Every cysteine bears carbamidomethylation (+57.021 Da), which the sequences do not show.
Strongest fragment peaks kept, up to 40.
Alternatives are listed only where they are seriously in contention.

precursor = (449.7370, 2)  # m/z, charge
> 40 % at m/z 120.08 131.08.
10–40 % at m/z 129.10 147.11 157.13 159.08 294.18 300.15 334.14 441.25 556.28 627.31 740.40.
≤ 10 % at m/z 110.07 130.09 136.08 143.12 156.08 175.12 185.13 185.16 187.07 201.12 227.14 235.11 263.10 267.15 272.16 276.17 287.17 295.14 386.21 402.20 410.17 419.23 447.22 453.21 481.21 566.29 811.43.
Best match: SALADFFK
Est. probability: 0.99
Modified residues: none | Calculated mass: 897.4596 Da | Precursor mass error: -0.2 ppm | Share of listed intensity explained: 89% | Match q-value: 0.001 | Residues whose order the peaks leave open: none
Fragment annotation:
- 120.08: imm F
- 129.10: y1-H2O
- 130.09: y1-NH3
- 131.08: a2
- 147.11: y1
- 157.13: internal AL-CO
- 159.08: b2
- 185.13: internal AL
- 187.07: internal AD
- 235.11: internal DF-CO
- 263.10: internal DF
- 267.15: internal FF-CO
- 272.16: b3
- 276.17: y2-H2O
- 294.18: y2
- 295.14: internal FF
- 300.15: internal LAD
- 334.14: internal ADF
- 410.17: internal DFF
- 441.25: y3
- 447.22: internal LADF
- 481.21: internal ADFF
- 556.28: y4
- 627.31: y5
- 740.40: y6
- 811.43: y7

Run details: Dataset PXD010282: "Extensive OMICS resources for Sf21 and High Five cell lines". Organisms in this study: Spodoptera frugiperda and Trichoplusia ni. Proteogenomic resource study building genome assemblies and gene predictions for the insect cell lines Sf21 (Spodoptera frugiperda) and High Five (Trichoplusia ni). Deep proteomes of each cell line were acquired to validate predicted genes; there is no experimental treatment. Sample details: strain: Sf21; material: cells; extract: tryptic peptides, high pH reversed-phase prefractionated; method: MaxQuant Andromeda peak list, HCD FTMS. Proteolysis: trypsin. Where isotope peaks gave a fragment's charge, it was converted to its singly charged m/z.